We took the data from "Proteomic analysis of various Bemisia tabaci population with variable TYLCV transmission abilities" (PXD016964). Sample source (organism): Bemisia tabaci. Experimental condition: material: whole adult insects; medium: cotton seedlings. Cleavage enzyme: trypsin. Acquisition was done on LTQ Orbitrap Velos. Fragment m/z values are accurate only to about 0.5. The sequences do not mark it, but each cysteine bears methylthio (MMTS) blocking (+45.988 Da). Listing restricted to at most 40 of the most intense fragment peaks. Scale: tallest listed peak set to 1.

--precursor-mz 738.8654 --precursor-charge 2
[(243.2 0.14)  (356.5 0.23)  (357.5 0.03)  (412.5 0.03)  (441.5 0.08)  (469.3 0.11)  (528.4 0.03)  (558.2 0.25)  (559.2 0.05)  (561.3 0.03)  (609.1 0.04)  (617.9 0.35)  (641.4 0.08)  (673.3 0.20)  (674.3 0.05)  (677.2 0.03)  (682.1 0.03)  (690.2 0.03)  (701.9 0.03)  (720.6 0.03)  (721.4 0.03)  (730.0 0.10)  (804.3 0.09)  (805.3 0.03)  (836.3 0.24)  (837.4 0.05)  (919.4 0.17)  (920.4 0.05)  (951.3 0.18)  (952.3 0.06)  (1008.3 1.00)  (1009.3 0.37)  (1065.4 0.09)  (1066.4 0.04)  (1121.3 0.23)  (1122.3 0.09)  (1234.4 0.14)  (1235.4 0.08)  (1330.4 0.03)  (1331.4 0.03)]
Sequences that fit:
- IELLGDYDPQGEK [0.99]
Modifications: none | Precursor mass error: +1.3 ppm | Matched intensity: 85% | Cleavages seen: 8 of 12 | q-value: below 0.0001 | Protein match: Phosphotyrosine protein phosphatase I domain-containing protein (BEMITA_LOCUS12598, A0A9P0F8K4) | Position in protein: 172-184 | Precursor neutral mass: 1475.716 Da | Order taken from the database: I1-E2, P9-E12
Annotation: 243.2: b2; 469.3: b4; 558.2: y5; 559.2: y5 iso1; 561.3: y10²⁺; 617.9: y11²⁺; 641.4: b6; 673.3: y6; 674.3: y6 iso1; 730.0: p-H2O²⁺; 804.3: b7; 805.3: b7 iso1; 836.3: y7; 837.4: y7 iso1; 919.4: b8; 920.4: b8 iso1; 951.3: y8; 952.3: y8 iso1; 1008.3: y9; 1009.3: y9 iso1; 1121.3: y10; 1122.3: y10 iso1; 1234.4: y11; 1235.4: y11 iso1; 1330.4: b12; 1331.4: b12 iso1